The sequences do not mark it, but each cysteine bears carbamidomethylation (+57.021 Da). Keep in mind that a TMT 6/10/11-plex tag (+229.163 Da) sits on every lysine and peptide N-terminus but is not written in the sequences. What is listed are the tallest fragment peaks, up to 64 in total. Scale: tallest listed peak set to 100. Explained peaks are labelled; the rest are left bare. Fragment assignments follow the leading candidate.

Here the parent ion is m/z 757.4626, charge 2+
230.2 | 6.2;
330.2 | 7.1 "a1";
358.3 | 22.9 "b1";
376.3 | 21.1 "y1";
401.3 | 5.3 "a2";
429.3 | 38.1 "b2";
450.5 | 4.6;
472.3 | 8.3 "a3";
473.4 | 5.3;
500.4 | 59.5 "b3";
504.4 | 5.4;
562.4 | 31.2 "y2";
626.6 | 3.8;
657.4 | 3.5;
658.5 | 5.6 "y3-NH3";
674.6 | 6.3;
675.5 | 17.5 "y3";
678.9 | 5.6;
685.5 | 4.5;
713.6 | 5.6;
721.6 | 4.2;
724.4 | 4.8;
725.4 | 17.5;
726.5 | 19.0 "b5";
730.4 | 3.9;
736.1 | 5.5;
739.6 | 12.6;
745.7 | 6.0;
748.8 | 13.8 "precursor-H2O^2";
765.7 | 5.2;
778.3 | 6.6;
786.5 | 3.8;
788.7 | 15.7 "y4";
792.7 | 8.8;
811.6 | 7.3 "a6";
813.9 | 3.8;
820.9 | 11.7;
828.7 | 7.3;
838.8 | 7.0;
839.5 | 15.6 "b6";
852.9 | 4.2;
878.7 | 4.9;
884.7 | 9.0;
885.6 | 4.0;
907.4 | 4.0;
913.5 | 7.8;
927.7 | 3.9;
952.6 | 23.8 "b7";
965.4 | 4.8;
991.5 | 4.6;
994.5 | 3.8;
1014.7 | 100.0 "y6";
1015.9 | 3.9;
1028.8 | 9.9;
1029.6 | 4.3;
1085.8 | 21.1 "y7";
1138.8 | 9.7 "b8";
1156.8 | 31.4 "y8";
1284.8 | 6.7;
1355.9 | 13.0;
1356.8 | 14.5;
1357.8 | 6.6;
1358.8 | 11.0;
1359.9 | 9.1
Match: QAAPEIIWK 0.99
PTMs: only the fixed ones | Chemical formula: C66[13C]8H118N14[15N]2O17 | Calculated monoisotopic mass: 1512.9070 Da | Error: +2.4 ppm | Matched intensity: 62% | Backbone bonds with an ion: 7 of 8 | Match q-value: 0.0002 | Protein: TATA box-binding protein-associated factor RNA polymerase I subunit A (TAF1A, Q15573) | Organism: Homo sapiens | Order not shown by the fragments: P4-E5

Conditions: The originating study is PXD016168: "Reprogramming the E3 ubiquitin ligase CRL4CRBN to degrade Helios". Taxonomy: Homo sapiens. The sample: run type: fraction series; strain: Jurkat; material: cells; health: T-cell acute lymphoblastic leukemia cell line; time: 4 hours; tmt channels: vehicle (DMSO) x3, ALV1 1 µM, ALV2 1 µM; fraction: 19. Digestion: trypsin. Fragmentation by CID; spectra measured on Orbitrap Fusion Lumos. Fragment tolerance: 0.5 m/z.